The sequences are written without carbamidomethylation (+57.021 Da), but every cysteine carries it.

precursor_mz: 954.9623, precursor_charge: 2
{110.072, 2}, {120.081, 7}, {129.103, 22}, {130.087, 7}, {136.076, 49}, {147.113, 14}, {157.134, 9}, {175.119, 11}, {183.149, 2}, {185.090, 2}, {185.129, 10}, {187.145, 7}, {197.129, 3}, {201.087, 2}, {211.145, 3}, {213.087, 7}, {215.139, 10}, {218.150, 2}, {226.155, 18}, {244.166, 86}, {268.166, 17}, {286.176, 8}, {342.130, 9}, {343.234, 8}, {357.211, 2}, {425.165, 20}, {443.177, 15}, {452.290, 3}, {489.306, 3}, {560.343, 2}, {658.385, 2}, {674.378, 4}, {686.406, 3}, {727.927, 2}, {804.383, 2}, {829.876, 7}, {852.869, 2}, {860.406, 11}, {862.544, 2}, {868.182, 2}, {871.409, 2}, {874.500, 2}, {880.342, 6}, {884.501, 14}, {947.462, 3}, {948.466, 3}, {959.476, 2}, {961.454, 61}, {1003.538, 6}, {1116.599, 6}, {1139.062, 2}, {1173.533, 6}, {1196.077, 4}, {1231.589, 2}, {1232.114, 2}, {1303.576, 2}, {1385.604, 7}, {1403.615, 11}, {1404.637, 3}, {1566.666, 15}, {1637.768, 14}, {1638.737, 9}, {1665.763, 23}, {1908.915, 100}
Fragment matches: 129.103 -> y1-H2O+; 130.087 -> y1-NH3+; 136.076 -> imm. Y; 147.113 -> y1+; 201.087 -> b2+; 218.150 -> y2+; 489.306 -> y5+; 560.343 -> y6+; 674.378 -> y7+; 874.500 -> y9+; 1003.538 -> y10+; 1403.615 -> b13-NH3+; 1908.915 -> precursor+
ID: EADQYDALESLNAGTIAK
How sure: strong, 90%
Other possibilities: nothing close
Formula: C81H129N21O32; Theoretical neutral mass: 1907.9113 Da; Matched intensity: 32%; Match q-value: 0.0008; Species: Trypanosoma brucei; Precursor neutral mass: 1907.910 Da; Residues the ladder does not order: E1-A2, D3-L8, S10-L11, G14-I16

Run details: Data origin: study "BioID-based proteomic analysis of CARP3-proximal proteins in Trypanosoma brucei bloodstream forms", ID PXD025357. Derived from Trypanosoma brucei. The sample: material: cells; time: bloodstream form. enzyme=trypsin. Measurements were performed with Q Exactive as the instrument. Peaks come from MaxQuant's processed lists, in which most multiply charged fragments are given as 1+.